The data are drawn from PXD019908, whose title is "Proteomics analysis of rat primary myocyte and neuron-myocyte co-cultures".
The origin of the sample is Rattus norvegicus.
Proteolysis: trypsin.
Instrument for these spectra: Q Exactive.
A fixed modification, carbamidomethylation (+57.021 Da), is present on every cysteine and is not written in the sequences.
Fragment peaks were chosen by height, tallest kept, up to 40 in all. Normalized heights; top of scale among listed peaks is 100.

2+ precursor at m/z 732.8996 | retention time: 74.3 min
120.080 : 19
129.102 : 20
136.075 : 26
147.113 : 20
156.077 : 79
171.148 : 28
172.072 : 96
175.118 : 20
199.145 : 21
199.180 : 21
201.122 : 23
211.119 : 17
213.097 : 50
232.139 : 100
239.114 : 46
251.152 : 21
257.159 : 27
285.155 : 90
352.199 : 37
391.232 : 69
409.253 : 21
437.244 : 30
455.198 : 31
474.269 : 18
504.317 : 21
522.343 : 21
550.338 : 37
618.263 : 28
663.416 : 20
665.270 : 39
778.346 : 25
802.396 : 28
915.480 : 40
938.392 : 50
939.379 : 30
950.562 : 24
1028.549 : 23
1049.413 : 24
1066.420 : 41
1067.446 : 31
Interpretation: VVTHLLALYNQGH (99%)
PTMs: none; Elemental formula: C67H105N19O18; Monoisotopic mass: 1463.7885 Da; Precursor mass error: -2.6 ppm; Protein: Synaptic vesicle membrane protein VAT-1 homolog (Vat1, Q3MIE4); Termini: one end was not made by the enzyme
Fragment matches: 156.077 y1, 213.097 y2, 455.198 y4, 618.263 y5, 802.396 y7, 915.480 y8, 1028.549 y9, 199.145 b2, 437.244 b4, 550.338 b5, 663.416 b6, 171.148 a2, 409.253 a4, 522.343 a5, 352.199 internal THL, 136.075 imm(Y)